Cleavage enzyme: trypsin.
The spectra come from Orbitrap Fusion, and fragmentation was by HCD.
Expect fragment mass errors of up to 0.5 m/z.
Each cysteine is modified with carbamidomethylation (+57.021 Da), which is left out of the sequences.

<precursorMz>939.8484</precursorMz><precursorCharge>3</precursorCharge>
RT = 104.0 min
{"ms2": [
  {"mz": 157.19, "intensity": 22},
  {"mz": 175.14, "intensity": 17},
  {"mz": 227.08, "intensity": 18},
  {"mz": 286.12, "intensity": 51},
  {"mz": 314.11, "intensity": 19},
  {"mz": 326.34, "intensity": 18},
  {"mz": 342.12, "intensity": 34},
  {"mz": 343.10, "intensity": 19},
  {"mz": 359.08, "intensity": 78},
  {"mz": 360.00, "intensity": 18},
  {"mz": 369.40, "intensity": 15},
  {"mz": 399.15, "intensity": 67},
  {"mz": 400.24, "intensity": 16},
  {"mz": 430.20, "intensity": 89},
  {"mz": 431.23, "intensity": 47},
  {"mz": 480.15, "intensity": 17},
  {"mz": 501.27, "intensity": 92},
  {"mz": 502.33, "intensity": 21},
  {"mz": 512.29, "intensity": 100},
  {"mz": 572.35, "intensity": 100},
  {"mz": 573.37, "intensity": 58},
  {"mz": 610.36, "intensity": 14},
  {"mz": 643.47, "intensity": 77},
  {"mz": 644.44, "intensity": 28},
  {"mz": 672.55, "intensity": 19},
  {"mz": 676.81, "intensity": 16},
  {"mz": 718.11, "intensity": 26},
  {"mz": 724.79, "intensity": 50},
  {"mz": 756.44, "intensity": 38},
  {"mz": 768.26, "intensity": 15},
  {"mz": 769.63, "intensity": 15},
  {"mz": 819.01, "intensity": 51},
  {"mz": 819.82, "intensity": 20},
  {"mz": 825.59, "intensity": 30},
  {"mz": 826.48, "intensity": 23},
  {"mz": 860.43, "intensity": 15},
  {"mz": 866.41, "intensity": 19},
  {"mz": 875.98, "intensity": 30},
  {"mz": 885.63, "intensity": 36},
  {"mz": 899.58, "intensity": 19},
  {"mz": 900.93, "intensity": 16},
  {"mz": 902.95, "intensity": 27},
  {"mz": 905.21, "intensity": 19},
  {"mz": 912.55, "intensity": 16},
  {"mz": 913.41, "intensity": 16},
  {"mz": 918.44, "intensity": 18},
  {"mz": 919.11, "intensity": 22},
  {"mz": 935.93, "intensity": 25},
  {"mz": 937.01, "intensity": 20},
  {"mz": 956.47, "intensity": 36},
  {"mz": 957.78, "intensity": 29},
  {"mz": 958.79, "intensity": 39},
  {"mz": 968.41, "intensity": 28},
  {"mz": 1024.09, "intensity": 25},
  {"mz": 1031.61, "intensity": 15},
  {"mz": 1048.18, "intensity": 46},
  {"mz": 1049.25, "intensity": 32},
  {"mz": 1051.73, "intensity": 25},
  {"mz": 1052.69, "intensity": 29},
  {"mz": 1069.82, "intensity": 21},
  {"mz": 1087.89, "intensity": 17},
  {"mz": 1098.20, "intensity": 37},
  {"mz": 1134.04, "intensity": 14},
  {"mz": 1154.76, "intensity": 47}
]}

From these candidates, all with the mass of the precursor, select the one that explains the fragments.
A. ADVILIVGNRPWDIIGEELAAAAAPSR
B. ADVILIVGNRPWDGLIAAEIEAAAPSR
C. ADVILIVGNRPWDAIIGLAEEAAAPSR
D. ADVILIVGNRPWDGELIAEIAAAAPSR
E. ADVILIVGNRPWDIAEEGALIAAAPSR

D fits best.

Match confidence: 99%
Identified fragments:
- 157.19: y1-H2O
- 175.14: y1
- 286.12: b3
- 359.08: y3
- 360.00: y3 isotope
- 399.15: b4
- 400.24: b4 isotope
- 430.20: y4
- 501.27: y5
- 502.33: y5 isotope
- 512.29: b5
- 572.35: y6
- 643.47: y7
- 644.44: y7 isotope
- 756.44: y8
- 769.63: y22 3+
- 866.41: b16-NH3 2+ or b16-H2O 2+
- 885.63: y9
- 956.47: y10
- 1031.61: b19 2+
- 1051.73: b10